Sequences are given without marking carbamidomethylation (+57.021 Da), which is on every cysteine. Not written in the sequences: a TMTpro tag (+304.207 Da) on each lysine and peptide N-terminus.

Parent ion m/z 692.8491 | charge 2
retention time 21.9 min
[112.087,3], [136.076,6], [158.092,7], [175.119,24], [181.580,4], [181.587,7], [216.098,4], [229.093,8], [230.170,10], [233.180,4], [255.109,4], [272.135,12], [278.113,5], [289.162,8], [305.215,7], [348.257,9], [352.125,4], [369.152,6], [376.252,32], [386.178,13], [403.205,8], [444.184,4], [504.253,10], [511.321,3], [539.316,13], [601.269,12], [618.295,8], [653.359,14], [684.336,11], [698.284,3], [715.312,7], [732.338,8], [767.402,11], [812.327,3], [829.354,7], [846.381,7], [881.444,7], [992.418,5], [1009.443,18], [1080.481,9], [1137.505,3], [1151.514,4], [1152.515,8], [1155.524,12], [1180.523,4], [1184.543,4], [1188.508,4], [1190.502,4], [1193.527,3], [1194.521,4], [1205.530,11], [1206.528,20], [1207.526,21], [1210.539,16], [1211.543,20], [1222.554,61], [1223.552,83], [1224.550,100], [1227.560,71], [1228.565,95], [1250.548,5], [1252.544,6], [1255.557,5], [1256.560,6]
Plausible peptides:
1. AYNNNTNNR (prob. 0.99)
Modifications: only the fixed ones
Precursor mass error: +1.5 ppm
Backbone bonds with an ion: 8 of 8
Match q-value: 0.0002
Protein match: Uncharacterized protein (PF3D7_1115800, Q8IIK7)
Location: 16-24
Organism: Plasmodium falciparum
Neutral mass: 1383.684 Da
Ion assignments: imm R-17 (112.09), imm Y (136.08), y1-17 (158.09), y1 (175.12), y2-17 (272.14), y2 (289.16), cleaved tag (305.22), a1 (348.26), b1 (376.25), y3-17 (386.18), y3 (403.21), int. NNNT (444.18), y4 (504.25), a2 (511.32), b2 (539.32), y5-17 (601.27), y5 (618.30), b3 (653.36), precursor-17^2 (684.34), y6-17 (715.31), y6 (732.34), b4 (767.40), y7-17 (829.35), y7 (846.38), b5 (881.44), y8-17 (992.42), y8 (1009.44)

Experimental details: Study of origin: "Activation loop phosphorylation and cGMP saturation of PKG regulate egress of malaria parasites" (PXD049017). The sample derives from Plasmodium falciparum 3D7. Digest: trypsin. Setup: Orbitrap Eclipse, HCD.